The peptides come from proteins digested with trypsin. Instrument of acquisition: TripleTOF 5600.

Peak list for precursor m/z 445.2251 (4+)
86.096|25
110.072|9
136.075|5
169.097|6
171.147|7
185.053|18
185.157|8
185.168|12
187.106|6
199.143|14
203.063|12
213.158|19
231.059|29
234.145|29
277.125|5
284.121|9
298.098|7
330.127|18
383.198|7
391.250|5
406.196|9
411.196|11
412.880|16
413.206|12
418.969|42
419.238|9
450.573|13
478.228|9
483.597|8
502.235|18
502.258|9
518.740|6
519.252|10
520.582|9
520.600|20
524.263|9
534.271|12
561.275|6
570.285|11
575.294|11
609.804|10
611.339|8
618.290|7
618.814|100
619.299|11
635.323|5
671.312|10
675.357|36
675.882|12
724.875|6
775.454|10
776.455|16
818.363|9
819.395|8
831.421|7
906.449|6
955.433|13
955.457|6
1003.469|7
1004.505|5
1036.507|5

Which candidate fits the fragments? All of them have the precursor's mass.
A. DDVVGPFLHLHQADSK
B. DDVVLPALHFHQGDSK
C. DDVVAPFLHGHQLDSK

Selected: B, DDVVLPALHFHQGDSK.

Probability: 0.99
Assignments:
y11 2+: 618.81
y12 2+: 675.36
b2: 231.06
y2: 234.15
immonium L/I: 86.10
int. VL: 213.16
b3: 330.13
y11 3+: 412.88
int. VV: 199.14
y12 3+: 450.57
y8: 955.43
a2: 203.06
y10 2+: 570.29
y6: 671.31
y11-H2O 2+: 609.80
y4: 406.20
y7: 818.36
y8 2+: 478.23
int. PALH: 419.24
b5-H2O: 524.26
immonium H: 110.07
y13 3+: 483.60
y13 2+: 724.88
int. PA: 169.10
y10-H2O 2+: 561.28